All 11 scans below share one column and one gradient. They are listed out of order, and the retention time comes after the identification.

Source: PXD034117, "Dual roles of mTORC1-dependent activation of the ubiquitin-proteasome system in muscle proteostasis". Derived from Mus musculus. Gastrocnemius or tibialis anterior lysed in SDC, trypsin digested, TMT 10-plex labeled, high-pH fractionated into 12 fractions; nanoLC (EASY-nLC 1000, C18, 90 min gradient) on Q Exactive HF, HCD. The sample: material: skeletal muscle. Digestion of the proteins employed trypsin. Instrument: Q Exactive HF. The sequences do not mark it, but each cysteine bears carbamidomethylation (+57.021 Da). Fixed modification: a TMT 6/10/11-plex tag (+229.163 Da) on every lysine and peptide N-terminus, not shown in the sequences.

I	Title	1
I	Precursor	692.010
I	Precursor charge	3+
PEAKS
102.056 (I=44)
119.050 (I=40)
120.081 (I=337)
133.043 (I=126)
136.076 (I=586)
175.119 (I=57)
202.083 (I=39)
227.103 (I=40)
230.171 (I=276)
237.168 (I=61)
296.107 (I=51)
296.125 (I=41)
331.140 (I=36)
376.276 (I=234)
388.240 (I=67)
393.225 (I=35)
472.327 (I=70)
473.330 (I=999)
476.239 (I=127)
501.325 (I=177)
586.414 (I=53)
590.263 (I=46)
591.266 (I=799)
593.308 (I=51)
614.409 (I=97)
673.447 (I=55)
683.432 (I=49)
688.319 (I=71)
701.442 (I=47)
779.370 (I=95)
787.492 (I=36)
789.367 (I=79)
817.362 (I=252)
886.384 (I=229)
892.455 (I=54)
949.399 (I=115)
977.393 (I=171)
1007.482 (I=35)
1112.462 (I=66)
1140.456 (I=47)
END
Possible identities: {"MDDPECYFNSLPK": "almost certain, 99%"}
Assigned peaks: 473.330 [y2], 591.266 [b3], 136.076 [immonium Y], 120.081 [immonium F], 230.171 [whole tag], 817.362 [b5], 376.276 [y1], 977.393 [b6], 476.239 [b2], 133.043 [immonium C(cam)], 949.399 [a6], 789.367 [a5], 688.319 [b4], 1112.462 [a7], 237.168 [y2++], 673.447 [y4], 586.414 [y3], 1140.456 [b7], 102.056 [immonium E], 227.103 [int. PE], 202.083 [int. NS], 787.492 [y5]
Eluted at 71.2 min

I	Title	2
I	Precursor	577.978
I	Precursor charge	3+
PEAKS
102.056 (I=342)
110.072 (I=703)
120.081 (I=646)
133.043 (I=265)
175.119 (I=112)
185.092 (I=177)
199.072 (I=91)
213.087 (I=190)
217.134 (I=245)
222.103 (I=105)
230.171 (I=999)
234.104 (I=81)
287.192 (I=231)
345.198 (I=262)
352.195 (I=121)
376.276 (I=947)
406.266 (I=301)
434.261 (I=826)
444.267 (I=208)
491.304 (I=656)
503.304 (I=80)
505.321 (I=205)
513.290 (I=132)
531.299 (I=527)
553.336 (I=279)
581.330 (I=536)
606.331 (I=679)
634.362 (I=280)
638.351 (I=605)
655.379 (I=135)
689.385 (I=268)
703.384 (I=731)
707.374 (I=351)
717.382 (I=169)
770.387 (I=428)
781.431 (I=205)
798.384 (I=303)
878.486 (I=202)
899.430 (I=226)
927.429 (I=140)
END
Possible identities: {"DVSWHPFEEK": "almost certain, 99%"}
Assigned peaks: 230.171 [whole tag], 376.276 [y1], 110.072 [immonium H], 120.081 [immonium F], 531.299 [b3], 102.056 [immonium E], 634.362 [y3], 689.385 [a4], 345.198 [b1], 444.267 [b2], 781.431 [y4], 505.321 [y2], 878.486 [y5], 717.382 [b4], 513.290 [b3-H2O], 503.304 [a3]
Probably mixed in: GFFGCETPDDK [z=3] - 434.261 [b2], 491.304 [y2], 581.330 [b3], 606.331 [y3], 638.351 [b4], 703.384 [y4], 798.384 [b5], 927.429 [b6]
Eluted at 52.7 min

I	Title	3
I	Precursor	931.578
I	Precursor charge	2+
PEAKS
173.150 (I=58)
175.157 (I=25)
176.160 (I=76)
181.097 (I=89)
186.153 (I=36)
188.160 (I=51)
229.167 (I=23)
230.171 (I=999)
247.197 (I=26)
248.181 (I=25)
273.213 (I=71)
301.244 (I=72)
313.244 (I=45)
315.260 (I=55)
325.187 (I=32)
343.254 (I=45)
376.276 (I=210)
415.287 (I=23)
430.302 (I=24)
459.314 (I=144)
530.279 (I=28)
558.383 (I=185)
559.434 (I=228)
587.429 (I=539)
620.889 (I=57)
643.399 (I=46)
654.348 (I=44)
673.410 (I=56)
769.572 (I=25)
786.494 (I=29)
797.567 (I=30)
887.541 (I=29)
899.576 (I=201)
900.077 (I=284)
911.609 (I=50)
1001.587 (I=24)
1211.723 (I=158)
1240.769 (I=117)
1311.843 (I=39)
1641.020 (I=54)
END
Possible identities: {"KPLNTLDVM[Oxidation]K": "almost certain, 99%"}
Assigned peaks: 230.171 [whole tag], 587.429 [b1], 900.077 [precursor-CH4SO++ iso1], 559.434 [a1], 376.276 [y1], 899.576 [precursor-CH4SO++], 558.383 [y3-CH4SO], 1211.723 [y9-CH4SO], 459.314 [y2-CH4SO], 1240.769 [b7], 620.889 [b7++], 673.410 [y4-CH4SO], 911.609 [b4], 654.348 [int. PLNTLD], 325.187 [int. PLN], 797.567 [b3], 786.494 [y5-CH4SO], 887.541 [y6-CH4SO], 769.572 [a3], 1001.587 [y7-CH4SO]
Eluted at 42.4 min

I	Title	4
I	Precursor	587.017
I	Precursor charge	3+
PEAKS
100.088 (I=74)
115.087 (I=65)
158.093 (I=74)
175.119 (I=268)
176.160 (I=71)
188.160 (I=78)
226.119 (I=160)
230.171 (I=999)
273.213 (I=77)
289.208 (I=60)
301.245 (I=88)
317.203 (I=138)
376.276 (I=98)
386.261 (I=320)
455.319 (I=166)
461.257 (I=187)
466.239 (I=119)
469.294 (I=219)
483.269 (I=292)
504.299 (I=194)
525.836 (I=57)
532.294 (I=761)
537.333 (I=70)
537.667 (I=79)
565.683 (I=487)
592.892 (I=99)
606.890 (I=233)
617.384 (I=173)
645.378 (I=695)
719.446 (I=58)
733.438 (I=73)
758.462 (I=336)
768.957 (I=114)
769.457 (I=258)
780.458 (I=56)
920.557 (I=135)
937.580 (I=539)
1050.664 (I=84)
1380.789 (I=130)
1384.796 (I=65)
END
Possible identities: {"SSGALLPKPQM[Oxidation]R": "almost certain, 99%"}
Assigned peaks: 230.171 [whole tag], 532.294 [b4], 645.378 [b5], 937.580 [y6-CH4SO], 565.683 [precursor-CH4SO+++], 758.462 [b6], 483.269 [y4-CH4SO], 175.119 [y1], 606.890 [b8++], 504.299 [a4], 461.257 [b3], 617.384 [a5], 317.203 [b1], 1050.664 [y7-CH4SO], 158.093 [y1-NH3], 289.208 [a1], 719.446 [b10++]
Eluted at 31.6 min

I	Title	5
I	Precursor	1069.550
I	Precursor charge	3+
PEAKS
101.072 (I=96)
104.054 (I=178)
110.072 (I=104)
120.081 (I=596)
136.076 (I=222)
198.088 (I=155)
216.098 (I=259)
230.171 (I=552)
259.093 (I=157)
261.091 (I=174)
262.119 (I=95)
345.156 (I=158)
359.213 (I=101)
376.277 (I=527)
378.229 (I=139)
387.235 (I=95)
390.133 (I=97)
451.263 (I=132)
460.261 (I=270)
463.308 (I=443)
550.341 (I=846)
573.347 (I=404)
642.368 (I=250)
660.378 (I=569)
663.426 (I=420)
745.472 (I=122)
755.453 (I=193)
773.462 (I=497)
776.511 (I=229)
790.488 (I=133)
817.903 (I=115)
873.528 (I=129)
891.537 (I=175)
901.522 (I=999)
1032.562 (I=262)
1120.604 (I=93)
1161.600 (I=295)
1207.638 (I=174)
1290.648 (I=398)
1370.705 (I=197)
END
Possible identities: {"ETISLQMEEFNTAIYSNDDLLSSK": "almost certain, 99%"}
Assigned peaks: 901.522 [b6], 550.341 [y3], 120.081 [immonium F], 660.378 [b4], 230.171 [whole tag], 376.277 [y1], 773.462 [b5], 463.308 [y2], 663.426 [y4], 573.347 [b3], 1290.648 [b9], 1161.600 [b8], 460.261 [b2], 1032.562 [b7], 216.098 [int. NT], 642.368 [b4-H2O], 776.511 [y5], 136.076 [immonium Y], 1370.705 [y10], 755.453 [b5-H2O], 104.054 [immonium M], 891.537 [y6], 261.091 [int. ME], 1207.638 [y9], 259.093 [int. EE], 198.088 [int. NT-H2O], 873.528 [y6-H2O], 745.472 [a5], 359.213 [b1], 390.133 [int. MEE], 101.072 [immonium Q], 262.119 [int. FN], 1120.604 [y8]
Eluted at 88.1 min

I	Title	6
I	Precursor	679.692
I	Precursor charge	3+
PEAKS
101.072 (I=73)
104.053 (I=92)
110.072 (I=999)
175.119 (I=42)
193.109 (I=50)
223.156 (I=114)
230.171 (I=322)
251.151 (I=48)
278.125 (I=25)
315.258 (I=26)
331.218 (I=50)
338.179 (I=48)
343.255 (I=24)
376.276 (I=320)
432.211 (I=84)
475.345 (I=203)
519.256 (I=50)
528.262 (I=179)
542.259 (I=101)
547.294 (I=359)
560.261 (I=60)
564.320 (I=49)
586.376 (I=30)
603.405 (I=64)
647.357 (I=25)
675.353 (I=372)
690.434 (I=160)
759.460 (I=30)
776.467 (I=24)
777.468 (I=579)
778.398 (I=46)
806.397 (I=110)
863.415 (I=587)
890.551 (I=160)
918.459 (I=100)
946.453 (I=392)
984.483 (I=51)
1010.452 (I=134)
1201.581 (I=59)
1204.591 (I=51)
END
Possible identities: {"TTDQMGM[Oxidation]HISSQVK": "almost certain, 99%"}
Assigned peaks: 110.072 [immonium H], 863.415 [b6], 777.468 [y5], 946.453 [b7-CH4SO], 675.353 [b4], 547.294 [b3], 230.171 [whole tag], 376.276 [y1], 475.345 [y2], 690.434 [y4], 890.551 [y6], 1010.452 [b7], 223.156 [int. HI-CO], 806.397 [b5], 104.053 [immonium M], 101.072 [immonium Q], 603.405 [y3], 331.218 [b1], 251.151 [int. HI], 778.398 [a5], 759.460 [y5-H2O], 586.376 [y3-NH3], 647.357 [a4]
Eluted at 34.7 min

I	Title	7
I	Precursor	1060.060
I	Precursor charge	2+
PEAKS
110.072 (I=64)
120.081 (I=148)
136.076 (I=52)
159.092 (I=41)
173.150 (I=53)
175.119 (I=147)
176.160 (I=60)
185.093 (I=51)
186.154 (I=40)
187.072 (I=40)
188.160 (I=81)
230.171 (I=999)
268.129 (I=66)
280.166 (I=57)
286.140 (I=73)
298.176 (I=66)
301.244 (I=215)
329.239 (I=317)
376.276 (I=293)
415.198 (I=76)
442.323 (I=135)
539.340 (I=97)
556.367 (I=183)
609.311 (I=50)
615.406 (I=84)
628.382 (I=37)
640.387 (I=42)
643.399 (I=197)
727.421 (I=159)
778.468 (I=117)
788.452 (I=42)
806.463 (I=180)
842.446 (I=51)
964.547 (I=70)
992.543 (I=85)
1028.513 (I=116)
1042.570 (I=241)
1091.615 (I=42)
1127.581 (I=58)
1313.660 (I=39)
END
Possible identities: {"VLNSYWVGEDSTYK": "almost certain, 99%"}
Assigned peaks: 230.171 [whole tag], 329.239 [b1], 376.276 [y1], 301.244 [a1], 643.399 [b4], 556.367 [b3], 806.463 [b5], 727.421 [y4], 442.323 [b2], 778.468 [a5], 1028.513 [y7], 539.340 [y2], 992.543 [b6], 615.406 [a4], 286.140 [int. VGE], 964.547 [a6], 268.129 [int. VGE-H2O], 1127.581 [y8], 136.076 [immonium Y], 842.446 [y5], 1091.615 [b7], 788.452 [b5-H2O], 640.387 [y3], 159.092 [immonium W], 187.072 [int. GE], 1313.660 [y9]
Eluted at 63.2 min

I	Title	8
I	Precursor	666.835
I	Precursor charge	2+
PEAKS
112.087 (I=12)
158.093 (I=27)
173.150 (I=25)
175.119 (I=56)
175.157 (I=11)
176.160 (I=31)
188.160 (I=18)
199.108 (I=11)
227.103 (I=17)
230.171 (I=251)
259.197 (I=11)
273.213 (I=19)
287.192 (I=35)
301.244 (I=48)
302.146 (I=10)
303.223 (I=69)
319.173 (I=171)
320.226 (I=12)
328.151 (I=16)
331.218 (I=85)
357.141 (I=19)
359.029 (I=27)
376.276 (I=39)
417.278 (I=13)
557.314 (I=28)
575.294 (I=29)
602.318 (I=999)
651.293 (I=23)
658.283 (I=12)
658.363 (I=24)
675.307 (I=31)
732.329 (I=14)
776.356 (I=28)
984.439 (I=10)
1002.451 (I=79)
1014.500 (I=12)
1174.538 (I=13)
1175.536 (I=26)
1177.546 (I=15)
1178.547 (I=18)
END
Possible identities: {"TPETPSGDGSR": "almost certain, 99%"}
Assigned peaks: 230.171 [whole tag], 319.173 [y3], 331.218 [b1], 1002.451 [y10], 303.223 [a1], 175.119 [y1], 675.307 [y7], 557.314 [b3], 776.356 [y8], 158.093 [y1-NH3], 658.363 [b4], 357.141 [int. PSGD], 328.151 [int. PET], 112.087 [immonium R-NH3], 658.283 [y7-NH3], 1014.500 [b8], 302.146 [y3-NH3], 984.439 [y10-H2O]
Eluted at 19.8 min

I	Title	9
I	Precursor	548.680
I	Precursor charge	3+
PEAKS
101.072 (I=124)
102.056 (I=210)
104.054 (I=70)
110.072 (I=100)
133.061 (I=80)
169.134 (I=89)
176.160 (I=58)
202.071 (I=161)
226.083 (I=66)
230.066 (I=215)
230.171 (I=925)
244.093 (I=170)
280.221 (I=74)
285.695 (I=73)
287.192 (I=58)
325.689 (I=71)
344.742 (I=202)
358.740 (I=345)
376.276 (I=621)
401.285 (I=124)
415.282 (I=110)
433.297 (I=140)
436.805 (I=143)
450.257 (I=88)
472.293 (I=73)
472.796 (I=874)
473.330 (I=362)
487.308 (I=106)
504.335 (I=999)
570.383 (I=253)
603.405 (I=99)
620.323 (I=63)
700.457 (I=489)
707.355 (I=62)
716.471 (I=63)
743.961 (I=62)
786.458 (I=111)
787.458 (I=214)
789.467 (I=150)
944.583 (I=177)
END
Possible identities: {"EKLDNLPK": "highly likely, 90%"}
Assigned peaks: 230.171 [whole tag], 472.796 [b4++], 376.276 [y1], 700.457 [y4], 473.330 [y2], 358.740 [b2++], 102.056 [immonium E], 944.583 [b4], 415.282 [b3++], 716.471 [b2]
Eluted at 36.6 min

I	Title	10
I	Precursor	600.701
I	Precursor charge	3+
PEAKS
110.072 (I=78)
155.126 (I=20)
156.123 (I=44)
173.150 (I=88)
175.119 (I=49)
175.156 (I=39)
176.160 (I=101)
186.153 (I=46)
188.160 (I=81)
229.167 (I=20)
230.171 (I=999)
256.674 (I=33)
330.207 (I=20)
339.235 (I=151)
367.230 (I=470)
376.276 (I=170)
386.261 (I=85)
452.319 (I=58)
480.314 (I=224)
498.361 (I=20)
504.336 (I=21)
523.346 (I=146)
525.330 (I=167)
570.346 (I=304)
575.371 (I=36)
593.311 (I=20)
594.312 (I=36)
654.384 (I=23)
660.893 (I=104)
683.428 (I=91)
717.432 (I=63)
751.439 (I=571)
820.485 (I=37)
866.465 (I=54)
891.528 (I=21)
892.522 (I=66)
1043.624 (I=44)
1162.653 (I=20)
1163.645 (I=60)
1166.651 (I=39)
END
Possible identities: {"HLPKDPMFK": "almost certain, 99%"}
Assigned peaks: 230.171 [whole tag], 751.439 [y4], 367.230 [b1], 570.346 [int. PKD], 480.314 [b2], 376.276 [y1], 525.330 [b5++], 339.235 [a1], 523.346 [y2], 660.893 [y7++], 683.428 [int. LPKD], 110.072 [immonium H], 717.432 [y8++], 452.319 [a2], 866.465 [y5], 654.384 [y3]
Eluted at 39.7 min

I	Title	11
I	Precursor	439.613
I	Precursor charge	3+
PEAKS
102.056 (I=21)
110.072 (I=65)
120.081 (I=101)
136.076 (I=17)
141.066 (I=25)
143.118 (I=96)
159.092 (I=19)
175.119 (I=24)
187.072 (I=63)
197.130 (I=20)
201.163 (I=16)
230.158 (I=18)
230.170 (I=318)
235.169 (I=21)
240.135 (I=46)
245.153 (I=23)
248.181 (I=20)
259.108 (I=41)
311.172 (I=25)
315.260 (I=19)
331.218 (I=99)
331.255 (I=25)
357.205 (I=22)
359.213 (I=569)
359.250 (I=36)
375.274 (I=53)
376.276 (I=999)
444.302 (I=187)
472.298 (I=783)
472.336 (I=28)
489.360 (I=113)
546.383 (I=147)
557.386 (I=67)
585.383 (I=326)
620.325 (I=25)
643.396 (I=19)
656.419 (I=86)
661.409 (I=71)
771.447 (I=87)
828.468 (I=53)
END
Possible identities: {"EIIADGLK": "almost certain, 99%"}
Assigned peaks: 376.276 [y1], 472.298 [b2], 359.213 [b1], 585.383 [b3], 230.170 [whole tag], 444.302 [a2], 546.383 [y3], 489.360 [y2], 331.218 [a1], 771.447 [b5], 656.419 [b4], 661.409 [y4], 557.386 [a3], 187.072 [int. AD], 828.468 [b6], 359.250 [y1-NH3], 472.336 [y2-NH3], 102.056 [immonium E], 643.396 [y4-H2O]
Eluted at 58.0 min